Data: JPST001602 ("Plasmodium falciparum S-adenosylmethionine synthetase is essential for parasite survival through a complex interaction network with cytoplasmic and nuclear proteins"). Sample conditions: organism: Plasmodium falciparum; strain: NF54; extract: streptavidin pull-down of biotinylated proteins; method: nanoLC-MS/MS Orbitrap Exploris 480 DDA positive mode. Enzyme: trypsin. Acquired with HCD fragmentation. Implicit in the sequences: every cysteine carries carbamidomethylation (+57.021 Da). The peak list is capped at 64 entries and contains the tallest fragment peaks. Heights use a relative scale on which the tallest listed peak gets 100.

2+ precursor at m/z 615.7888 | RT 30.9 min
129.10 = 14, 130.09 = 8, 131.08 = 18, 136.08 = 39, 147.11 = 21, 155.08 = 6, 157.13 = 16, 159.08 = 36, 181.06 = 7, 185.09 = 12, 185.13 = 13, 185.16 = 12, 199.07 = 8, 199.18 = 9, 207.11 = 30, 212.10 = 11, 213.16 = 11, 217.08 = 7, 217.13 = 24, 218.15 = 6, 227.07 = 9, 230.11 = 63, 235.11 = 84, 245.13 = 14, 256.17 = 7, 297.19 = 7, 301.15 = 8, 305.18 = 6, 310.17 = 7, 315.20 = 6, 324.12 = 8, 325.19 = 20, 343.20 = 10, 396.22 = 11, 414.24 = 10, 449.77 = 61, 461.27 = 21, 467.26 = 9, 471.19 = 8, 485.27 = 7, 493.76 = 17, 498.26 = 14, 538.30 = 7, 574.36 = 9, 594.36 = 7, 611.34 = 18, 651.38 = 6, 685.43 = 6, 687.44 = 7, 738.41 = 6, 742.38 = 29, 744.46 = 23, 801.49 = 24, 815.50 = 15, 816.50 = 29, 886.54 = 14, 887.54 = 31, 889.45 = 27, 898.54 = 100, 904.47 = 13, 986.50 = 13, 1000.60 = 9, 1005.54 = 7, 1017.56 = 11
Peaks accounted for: 129.10: y1-H2O, 130.09: y1-NH3, 136.08: imm Y, 147.11: y1, 217.08: a2, 227.07: b2-H2O, 310.17: y2, 324.12: b3-H2O, 471.19: b4-H2O, 493.76: y8(2+), 498.26: y4, 611.34: y5, 742.38: y6, 889.45: y7, 986.50: y8
Ranking:
- EDPFMLSTYK | 99%
PTMs: none; Elemental formula: C56H83N11O18S; Mass error: -0.6 ppm; Cleavages seen: 7 of 9; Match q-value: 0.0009; Residues whose order the peaks leave open: E1-D2, S7-T8
Probably mixed in: YAVPGGLIGVGTK [z=2] - 235.11: b2, 305.18: y3, 461.27: y5, 574.36: y6, 687.44: y7, 744.46: y8, 801.49: y9, 898.54: y10